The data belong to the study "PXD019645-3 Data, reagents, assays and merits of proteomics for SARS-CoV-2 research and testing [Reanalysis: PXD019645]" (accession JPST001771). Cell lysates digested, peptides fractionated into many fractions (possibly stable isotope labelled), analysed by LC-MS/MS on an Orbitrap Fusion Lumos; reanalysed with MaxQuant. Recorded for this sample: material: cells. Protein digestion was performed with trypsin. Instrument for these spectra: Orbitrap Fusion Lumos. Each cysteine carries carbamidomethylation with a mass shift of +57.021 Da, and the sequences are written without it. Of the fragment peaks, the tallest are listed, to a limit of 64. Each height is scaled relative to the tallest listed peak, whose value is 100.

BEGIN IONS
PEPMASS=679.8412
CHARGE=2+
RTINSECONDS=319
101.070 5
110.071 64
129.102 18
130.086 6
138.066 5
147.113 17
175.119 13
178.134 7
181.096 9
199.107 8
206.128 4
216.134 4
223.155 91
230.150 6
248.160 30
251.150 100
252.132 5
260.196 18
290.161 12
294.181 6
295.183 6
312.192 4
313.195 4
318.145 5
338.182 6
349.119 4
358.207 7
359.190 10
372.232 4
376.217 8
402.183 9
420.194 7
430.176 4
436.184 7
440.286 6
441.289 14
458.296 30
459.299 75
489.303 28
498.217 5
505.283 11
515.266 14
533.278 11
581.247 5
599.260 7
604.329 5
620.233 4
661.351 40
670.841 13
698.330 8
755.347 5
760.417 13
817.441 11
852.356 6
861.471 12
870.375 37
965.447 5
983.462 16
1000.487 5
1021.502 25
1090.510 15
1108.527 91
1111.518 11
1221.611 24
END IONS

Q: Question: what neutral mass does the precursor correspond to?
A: Neutral mass: 1357.668 Da; formula: (m/z − 1.00728) × 2.

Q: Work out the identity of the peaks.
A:
y1 147.113
y2 248.160
y3 376.217
y4 489.303
y5 604.329
y6 661.351
y7 760.417
y8 861.471
y9 1021.502
y10 1108.527
y11 1221.611
b2 251.150
b3 338.182
b4 498.217
b5 599.260
b6 698.330
b7 755.347
b8 870.375
b9 983.462
b10 1111.518
y1-H2O 129.102
y1-NH3 130.086
y2-H2O 230.150
y3-H2O 358.207
y3-NH3 359.190
y10-H2O 1090.510
b5-H2O 581.247
b9-H2O 965.447
a2 223.155
p-H2O^2 670.841
int. SCT 349.119
immonium Q 101.070
immonium H 110.071

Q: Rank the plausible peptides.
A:
1. HLSCTVGDLQTK (prob. 99%)